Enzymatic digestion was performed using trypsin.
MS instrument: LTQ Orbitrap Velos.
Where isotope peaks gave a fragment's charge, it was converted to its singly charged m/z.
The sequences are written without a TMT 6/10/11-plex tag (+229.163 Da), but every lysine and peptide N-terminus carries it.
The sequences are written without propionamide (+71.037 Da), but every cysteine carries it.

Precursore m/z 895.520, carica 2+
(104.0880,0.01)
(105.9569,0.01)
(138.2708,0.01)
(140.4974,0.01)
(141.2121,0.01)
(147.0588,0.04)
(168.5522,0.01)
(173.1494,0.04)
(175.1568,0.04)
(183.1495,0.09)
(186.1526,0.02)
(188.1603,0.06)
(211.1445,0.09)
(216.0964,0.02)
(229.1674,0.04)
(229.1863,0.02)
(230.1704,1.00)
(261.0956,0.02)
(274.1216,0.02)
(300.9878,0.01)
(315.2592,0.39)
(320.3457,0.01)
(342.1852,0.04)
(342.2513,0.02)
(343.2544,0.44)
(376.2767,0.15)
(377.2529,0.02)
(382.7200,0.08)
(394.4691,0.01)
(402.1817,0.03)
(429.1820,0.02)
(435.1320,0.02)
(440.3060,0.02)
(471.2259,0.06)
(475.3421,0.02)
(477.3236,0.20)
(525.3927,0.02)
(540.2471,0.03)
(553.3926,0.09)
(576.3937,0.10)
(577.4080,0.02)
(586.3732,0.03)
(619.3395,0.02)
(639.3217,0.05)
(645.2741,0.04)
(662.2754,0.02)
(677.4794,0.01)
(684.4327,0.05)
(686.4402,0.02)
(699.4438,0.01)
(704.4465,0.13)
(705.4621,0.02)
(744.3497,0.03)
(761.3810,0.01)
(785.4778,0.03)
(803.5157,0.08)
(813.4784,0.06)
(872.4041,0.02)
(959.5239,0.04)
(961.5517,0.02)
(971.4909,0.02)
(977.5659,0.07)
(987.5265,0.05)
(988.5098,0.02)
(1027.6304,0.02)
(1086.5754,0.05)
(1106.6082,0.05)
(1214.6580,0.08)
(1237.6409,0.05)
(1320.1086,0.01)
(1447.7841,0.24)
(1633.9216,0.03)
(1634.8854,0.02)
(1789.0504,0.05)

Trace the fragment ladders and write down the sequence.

The 2+ precursor at m/z 895.520 corresponds to a neutral mass of 1789.025 Da.

Start at 19.018 (water plus a proton) and follow the y series from the C-terminus:
y1 376.2767: +357.2589 = K(+229.16)
y2 477.3236: +101.0469 = T
y3 576.3937: +99.0701 = V
y4 704.4465: +128.0528 = Q
y5 803.5157: +99.0692 = V
y6 977.5659: +174.0502 = C(+71.04)
y7 1106.6082: +129.0423 = E
y8 1237.6409: +131.0327 = M
y10 1447.7841: +210.1432 = possibly L/I + P (order not shown)
What is left from the last y ion to MH+: 342.25 = L/I with the terminal +229.16

b ladder, starting at 1.007 for a proton, read from the N-terminus:
b1 343.2544: +342.2471 = L/I with the terminal +229.16
b2 440.3060: +97.0516 = P
b3 553.3926: +113.0866 = L/I
b4 684.4327: +131.0401 = M
b5 813.4784: +129.0457 = E
b6 987.5265: +174.0481 = C(+71.04)
b7 1086.5754: +99.0489 = V

The spectrum matches LPLMECVQVTK, whose calculated mass is 1789.025 Da. The mass differences alone cannot distinguish L from I.

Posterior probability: 99%
What each peak is:
- y1, 376.28
- y2, 477.32
- y3, 576.39
- y4, 704.45
- y5, 803.52
- y6, 977.57
- y7, 1106.61
- y8, 1237.64
- y8(2+), 619.34
- y10, 1447.78
- b1, 343.25
- b2, 440.31
- b3, 553.39
- b4, 684.43
- b5, 813.48
- b6, 987.53
- b7, 1086.58
- b8, 1214.66
- y4-18, 686.44
- a1, 315.26
- a3, 525.39
- a5, 785.48
- a6, 959.52
- int. PL-28, 183.15
- int. PL, 211.14
- int. CV, 274.12
- int. PLM, 342.19
- int. CVQ, 402.18
- int. PLME, 471.23
- int. PLMEC, 645.27
- tag ion, 230.17